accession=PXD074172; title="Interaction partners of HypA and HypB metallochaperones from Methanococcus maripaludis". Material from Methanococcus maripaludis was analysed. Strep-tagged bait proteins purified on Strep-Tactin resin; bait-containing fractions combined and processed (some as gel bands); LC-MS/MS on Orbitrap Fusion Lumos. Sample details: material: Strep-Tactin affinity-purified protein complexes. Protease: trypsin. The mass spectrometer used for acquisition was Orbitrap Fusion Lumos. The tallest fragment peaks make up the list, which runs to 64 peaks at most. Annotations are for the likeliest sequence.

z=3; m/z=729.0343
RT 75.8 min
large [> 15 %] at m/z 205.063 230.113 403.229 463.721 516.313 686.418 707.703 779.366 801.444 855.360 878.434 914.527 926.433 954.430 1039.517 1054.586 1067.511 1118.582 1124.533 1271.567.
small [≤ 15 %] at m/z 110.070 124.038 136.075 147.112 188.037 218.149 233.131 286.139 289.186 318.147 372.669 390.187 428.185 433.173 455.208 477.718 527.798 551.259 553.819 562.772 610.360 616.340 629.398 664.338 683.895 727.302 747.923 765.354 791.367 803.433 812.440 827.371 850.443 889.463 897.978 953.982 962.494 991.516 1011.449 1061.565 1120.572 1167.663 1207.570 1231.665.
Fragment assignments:
147.112: y1 +K
218.149: y2 +A
289.186: y3 +A
403.229: y4 +N
516.313: y5 +L
629.398: y6 +I
686.418: y7 +G
801.444: y8 +D
914.527: y9 +I
1061.565: y10 +M(ox)
1118.582: y11 +G
1231.665: y12 +I
616.340: y12^2
727.302: b5
855.360: b6 +Q
428.185: b6^2
954.430: b7 +V
477.718: b7^2
1067.511: b8 +I
1124.533: b9 +G
562.772: b9^2
1271.567: b10 +M(ox)
1054.586: y11-CH4SO
1167.663: y12-CH4SO
1207.570: b10-CH4SO
827.371: a6
926.433: a7
1039.517: a8
707.703: precursor-CH4SO^3
205.063: internal-GM(ox)
286.139: internal-IDG
318.147: internal-IGM(ox)
433.173: internal-GM(ox)ID
136.075: imm Y
What it could be:
#1 YYRDEQVIGM(ox)IDGILNAAK (confidence 0.99)
Modifications: oxidation on M10; Molecular formula: C96H153N25O31S; Monoisotopic mass: 2184.0885 Da; Error: -3.4 ppm; Share of listed intensity explained: 71%; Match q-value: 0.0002; Protein: H(2)/formate:CoB-CoM heterodisulfide,ferredoxin reductase subunit A (hdrA, Q6LWL2); Taxon: Methanococcus maripaludis